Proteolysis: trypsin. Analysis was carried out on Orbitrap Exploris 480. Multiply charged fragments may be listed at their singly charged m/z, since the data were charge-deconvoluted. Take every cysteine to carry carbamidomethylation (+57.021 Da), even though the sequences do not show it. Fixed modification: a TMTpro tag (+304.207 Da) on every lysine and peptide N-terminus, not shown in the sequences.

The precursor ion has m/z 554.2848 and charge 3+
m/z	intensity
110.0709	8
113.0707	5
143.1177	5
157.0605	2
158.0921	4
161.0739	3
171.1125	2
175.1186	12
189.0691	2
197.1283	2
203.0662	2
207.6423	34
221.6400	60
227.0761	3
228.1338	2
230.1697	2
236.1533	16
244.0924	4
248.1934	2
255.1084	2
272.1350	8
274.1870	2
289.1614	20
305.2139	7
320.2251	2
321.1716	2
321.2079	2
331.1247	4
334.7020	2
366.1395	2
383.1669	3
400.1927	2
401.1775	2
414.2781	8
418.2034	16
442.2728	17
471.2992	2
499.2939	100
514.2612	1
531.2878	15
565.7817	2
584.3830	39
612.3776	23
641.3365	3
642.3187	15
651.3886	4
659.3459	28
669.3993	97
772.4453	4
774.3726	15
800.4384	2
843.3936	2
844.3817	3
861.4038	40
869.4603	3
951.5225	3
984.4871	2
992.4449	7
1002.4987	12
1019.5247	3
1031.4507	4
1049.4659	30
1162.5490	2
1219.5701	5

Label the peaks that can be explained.
immonium H = 110.07, GL-CO internal = 143.12, y1-NH3 = 158.09, GM-CO internal = 161.07, GL internal = 171.11, y1 = 175.12, GM internal = 189.07, SD internal = 203.07, b1++ = 221.64, GLG internal = 228.13, DQ internal = 244.09, y2-NH3 = 272.14, y2 = 289.16, whole tag = 305.21, y5-H2O++ = 321.17, SDQ internal = 331.12, y3-H2O = 400.19, y3-NH3 = 401.18, a1 = 414.28, y3 = 418.20, b1 = 442.27, a2 = 471.30, b2 = 499.29, y4-NH3 = 514.26, y4 = 531.29, b8++ = 565.78, a3 = 584.38, b3 = 612.38, y5-H2O = 641.34, y5-NH3 = 642.32, b4-H2O = 651.39, y5 = 659.35, b4 = 669.40, a5 = 772.45, y6 = 774.37, b5 = 800.44, y7-H2O = 843.39, y7-NH3 = 844.38, y7 = 861.40, b6-H2O = 869.46, b7-H2O = 984.49, y8 = 992.44, b7 = 1002.50, y9-H2O = 1031.45, y9 = 1049.47, y10 = 1162.55, y11 = 1219.57

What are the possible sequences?
HGLGMSDQIENR (firm, 99%)

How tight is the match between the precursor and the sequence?
Theoretical m/z 554.2847; mass error +0.1 ppm.

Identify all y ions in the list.
y1, y2, y3, y4, y5, y6, y7, y8, y9, y10 and y11.

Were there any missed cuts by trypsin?
The peptide contains none.

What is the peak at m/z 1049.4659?
m/z 1049.4659 is y9: the last 9 residues (GMSDQIENR), charge 1+.